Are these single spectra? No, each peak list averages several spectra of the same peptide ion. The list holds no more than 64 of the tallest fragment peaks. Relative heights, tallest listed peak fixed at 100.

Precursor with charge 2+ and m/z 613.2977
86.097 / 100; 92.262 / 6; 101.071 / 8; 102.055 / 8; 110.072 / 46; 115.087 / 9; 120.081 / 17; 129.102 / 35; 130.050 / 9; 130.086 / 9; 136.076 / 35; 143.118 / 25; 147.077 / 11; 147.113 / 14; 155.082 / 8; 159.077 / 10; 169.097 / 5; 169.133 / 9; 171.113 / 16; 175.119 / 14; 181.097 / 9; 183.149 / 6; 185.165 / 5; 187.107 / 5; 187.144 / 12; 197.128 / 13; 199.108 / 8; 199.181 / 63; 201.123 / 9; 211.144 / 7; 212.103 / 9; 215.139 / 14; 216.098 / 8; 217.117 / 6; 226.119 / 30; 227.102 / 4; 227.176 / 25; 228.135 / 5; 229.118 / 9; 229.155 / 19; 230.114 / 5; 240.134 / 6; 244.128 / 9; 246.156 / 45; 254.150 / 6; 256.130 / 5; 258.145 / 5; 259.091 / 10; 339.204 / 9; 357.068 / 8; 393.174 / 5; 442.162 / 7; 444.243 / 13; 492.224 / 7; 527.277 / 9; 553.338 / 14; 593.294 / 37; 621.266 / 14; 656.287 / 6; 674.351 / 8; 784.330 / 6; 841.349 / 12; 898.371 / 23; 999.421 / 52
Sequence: LLTGGYEMDAR, probability 99%
Elemental formula: C52H84N14O18S; Calculated mass: 1224.5809 Da; Explained intensity: 47%; Protein match: Phosphate acetyltransferase (pta, P0A9M8)
Peak identities: y1 at 175.119 | y2 at 246.156 | y4 at 492.224 | y5 at 621.266 | y6 at 784.330 | y7 at 841.349 | y8 at 898.371 | y9 at 999.421 | b2 at 227.176 | a2 at 199.181 | internal TG at 159.077 | internal LT-CO at 187.144 | internal LT-H2O at 197.128 | internal LT at 215.139 | internal TGG at 216.098 | imm. L/I at 86.097 | imm. E at 102.055 | imm. Y at 136.076

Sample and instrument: The sample analysed here came from Escherichia coli. For these spectra the fragmentation method was HCD.